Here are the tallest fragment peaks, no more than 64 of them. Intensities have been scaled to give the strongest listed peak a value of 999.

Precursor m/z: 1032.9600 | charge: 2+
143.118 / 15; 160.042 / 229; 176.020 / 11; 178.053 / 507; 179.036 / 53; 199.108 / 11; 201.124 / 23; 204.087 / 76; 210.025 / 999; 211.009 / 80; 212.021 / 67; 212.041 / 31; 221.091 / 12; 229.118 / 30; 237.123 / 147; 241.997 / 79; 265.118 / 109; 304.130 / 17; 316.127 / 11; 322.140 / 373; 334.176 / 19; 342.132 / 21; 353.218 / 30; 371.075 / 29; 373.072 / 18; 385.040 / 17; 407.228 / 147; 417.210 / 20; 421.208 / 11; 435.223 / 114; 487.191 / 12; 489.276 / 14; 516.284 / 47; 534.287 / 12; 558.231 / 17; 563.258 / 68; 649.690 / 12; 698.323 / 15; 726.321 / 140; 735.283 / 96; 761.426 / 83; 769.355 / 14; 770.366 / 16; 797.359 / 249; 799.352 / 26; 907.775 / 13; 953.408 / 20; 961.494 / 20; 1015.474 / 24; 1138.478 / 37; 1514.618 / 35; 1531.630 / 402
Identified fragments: 735.283 (y7), 1531.630 (y15), 265.118 (b2), 322.140 (b3), 435.223 (b4), 534.287 (b5), 304.130 (b3-H2O), 417.210 (b4-H2O), 516.284 (b5-H2O), 237.123 (a2), 407.228 (a4), 334.176 (int. YGL), 342.132 (int. PED), 487.191 (int. GEHY), 563.258 (int. PAAGEH)
Rank 1: TYGLVPAAGEHYAPEDSSNS
ID confidence: highly likely, 85%
Formula: C89H129N23O34
Calculated mass: 2063.9072 Da
Error: -0.9 ppm
Matched intensity: 34%
Source protein: Melanotransferrin (MELTF, P08582)
Location: 431-450
Peptide ends: one end was not made by the enzyme
Stretches of unproven order: T1-Y2, P6-A13, P14-S20

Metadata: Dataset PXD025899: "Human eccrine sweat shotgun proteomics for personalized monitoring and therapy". Sample organism: Homo sapiens. Conditions of this sample: material: eccrine sweat; clinical group: healthy. Peptides were produced with trypsin as the protease. Spectra were acquired on Q Exactive Plus. The software merged each recognised isotope cluster into one peak at charge 1.